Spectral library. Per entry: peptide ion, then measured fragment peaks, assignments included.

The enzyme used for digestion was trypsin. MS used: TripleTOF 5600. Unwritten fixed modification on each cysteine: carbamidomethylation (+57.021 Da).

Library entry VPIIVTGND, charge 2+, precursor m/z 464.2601
134.046/22[y1] 159.120/15 169.131/19[a2] 183.151/37
185.166/15[internal IV-CO] 197.128/53[b2] 211.145/72[internal PI] 213.051/12
213.160/12[internal IV] 231.061/15[y2-NH3] 270.073/34 288.083/31[y3-NH3]
310.216/46[b3] 324.227/84[internal PII] 371.118/19 389.127/49[y4-NH3]
395.304/57 406.153/22[y4] 423.295/100[b4] 428.221/15
488.201/9[y5-NH3] 494.372/25 506.325/15 522.369/57[b5]
524.347/19 563.355/15 581.361/6[internal PIIVTG] 600.294/6[y6-H2O]
605.402/31[b6-H2O] 623.410/28[b6] 680.450/12 696.334/6
794.456/9 822.468/3 1040.456/3 1052.402/3
1102.368/3 1145.380/3
Estimated confidence: fairly high
Other contenders: VPLIVTGND - very low

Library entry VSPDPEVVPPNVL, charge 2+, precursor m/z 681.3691
129.098/2 130.051/2 136.075/2 167.082/2
187.110/1[b2] 195.110/1[internal PP] 197.128/3[internal VP] 212.104/6[internal PN]
213.093/5 217.079/2 227.100/8[internal PE] 278.117/2
286.179/2 300.123/2 309.155/11[internal PPN] 311.167/3
326.174/8 331.132/2 380.233/7 399.186/2[b4]
408.225/16[internal VPPN] 411.185/2 425.233/6[y4-NH3] 439.181/7[internal PDPE]
442.272/6[y4] 507.293/3 510.262/3 522.283/4[y5-NH3]
524.308/2 526.224/3 538.242/10 539.320/100[y5]
587.243/2 597.299/3 605.279/3 609.324/4
611.336/3 625.281/7[b6] 637.316/9[internal PDPEVV] 638.383/13[y6]
663.261/3 663.319/7 706.342/3[b7-H2O] 707.330/2
724.355/18[b7] 745.216/1 805.416/6[b8-H2O] 806.445/1
815.300/1 823.416/64[b8] 824.434/8 859.419/1
920.453/1 929.463/1 945.445/1 963.543/3[y9]
1032.555/2 1068.467/1 1131.556/5[b11] 1131.607/2
1132.587/2 1204.527/1 1230.615/1[b12] 1230.661/3
Estimated confidence: high